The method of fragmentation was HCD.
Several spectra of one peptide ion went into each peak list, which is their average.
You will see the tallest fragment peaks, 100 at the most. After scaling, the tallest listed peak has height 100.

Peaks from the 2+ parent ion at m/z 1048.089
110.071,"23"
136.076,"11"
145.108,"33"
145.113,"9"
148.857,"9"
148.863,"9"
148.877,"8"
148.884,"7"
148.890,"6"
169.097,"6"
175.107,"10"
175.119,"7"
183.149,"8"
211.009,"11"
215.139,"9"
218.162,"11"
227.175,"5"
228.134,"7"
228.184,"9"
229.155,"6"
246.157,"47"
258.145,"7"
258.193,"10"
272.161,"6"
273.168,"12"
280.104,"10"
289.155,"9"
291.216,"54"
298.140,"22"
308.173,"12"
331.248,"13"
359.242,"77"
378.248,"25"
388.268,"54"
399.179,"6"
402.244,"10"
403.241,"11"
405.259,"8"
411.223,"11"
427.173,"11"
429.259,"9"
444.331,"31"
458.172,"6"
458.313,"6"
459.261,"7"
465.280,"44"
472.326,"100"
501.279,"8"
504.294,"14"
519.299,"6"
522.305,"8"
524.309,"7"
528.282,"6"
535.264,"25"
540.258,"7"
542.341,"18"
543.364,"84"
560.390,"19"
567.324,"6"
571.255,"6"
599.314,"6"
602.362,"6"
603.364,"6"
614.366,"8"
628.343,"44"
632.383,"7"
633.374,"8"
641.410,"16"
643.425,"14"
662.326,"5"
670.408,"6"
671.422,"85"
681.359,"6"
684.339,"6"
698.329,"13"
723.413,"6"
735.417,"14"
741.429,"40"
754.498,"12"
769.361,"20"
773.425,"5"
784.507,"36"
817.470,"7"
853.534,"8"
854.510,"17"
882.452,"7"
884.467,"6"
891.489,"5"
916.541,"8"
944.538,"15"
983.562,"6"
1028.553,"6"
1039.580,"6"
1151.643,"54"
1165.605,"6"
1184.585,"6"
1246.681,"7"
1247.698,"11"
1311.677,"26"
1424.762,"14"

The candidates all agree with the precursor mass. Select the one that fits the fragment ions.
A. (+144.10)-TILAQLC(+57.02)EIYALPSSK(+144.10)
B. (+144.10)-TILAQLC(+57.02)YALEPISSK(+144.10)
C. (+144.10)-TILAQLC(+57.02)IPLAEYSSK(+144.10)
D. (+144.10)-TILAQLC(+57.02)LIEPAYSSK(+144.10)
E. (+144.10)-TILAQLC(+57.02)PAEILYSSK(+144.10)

The answer is E.

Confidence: 0.99
Fragment annotation: immonium Y at 136.076, tag ion at 145.108, internal PA at 169.097, a1 at 218.162, internal IL at 227.175, b1 at 246.157, y1 at 291.216, internal PAE at 298.140, a2 at 331.248, b2 at 359.242, y2 at 378.248, internal PAEI at 411.223, a3 at 444.331, internal C(+57.02)PAE at 458.172, y3 at 465.280, b3 at 472.326, internal PAEIL at 524.309, b4 at 543.364, y9-H2O^2 at 567.324, y4 at 628.343, a5 at 643.425, b5 at 671.422, y5-H2O at 723.413, y5 at 741.429, b6 at 784.507, y6 at 854.510, a7 at 916.541, b7 at 944.538, y7 at 983.562, p-NH3^2 at 1039.580, y9 at 1151.643, y10 at 1311.677, y11 at 1424.762